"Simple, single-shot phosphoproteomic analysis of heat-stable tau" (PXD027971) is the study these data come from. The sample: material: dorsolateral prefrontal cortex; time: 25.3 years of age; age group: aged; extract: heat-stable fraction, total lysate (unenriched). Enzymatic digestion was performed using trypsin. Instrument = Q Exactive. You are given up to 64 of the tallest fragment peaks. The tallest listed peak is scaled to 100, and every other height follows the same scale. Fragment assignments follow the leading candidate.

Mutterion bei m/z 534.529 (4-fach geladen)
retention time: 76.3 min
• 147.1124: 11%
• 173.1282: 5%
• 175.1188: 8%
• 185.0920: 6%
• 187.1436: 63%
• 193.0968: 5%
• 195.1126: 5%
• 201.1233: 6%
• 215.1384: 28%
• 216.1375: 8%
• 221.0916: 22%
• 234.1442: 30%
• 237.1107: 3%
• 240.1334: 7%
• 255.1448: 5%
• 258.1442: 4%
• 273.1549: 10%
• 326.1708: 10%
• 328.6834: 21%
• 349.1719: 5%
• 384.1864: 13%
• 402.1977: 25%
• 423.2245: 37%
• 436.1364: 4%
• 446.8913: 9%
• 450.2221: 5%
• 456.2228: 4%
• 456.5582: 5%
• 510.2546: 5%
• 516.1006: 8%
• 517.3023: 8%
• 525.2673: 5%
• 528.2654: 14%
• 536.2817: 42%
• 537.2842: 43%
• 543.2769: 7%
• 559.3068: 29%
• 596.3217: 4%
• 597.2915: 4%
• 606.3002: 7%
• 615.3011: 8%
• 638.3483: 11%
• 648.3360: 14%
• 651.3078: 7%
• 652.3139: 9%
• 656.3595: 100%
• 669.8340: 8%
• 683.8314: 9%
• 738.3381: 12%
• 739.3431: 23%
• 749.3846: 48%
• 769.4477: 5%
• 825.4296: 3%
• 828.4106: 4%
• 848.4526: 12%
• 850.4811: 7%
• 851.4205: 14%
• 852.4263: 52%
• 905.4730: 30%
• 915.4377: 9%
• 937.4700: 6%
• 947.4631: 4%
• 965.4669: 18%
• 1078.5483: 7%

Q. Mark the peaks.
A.
* 147.1124 = y1 +K
* 234.1442 = y2 +S
* 349.1719 = y3 +D
* 559.3068 = y5 +PL
* 656.3595 = y6 +P
* 328.6834 = y6(2+)
* 769.4477 = y7 +I
* 596.3217 = y11(2+)
* 273.1549 = b3 +GSK
* 402.1977 = b4 +E
* 615.3011 = b12(2+)
* 683.8314 = b13(2+) +H
* 456.2228 = b13(3+)
* 638.3483 = y6-H2O
* 255.1448 = b3-H2O
* 384.1864 = b4-H2O
* 606.3002 = b12-H2O(2+)
* 326.1708 = int. PLD
* 423.2245 = int. PPLD
* 510.2546 = int. PPLDS
* 536.2817 = int. PSTHI
* 543.2769 = int. PSTKE
* 456.5582 = b13(3+) 13C

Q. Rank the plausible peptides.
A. GSKEPSTKEPSTHIPPLDSK
Estimated confidence: secure, 99%
Also possible: -

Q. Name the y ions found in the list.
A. y1, y2, y3, y5, y6, y7 and y11.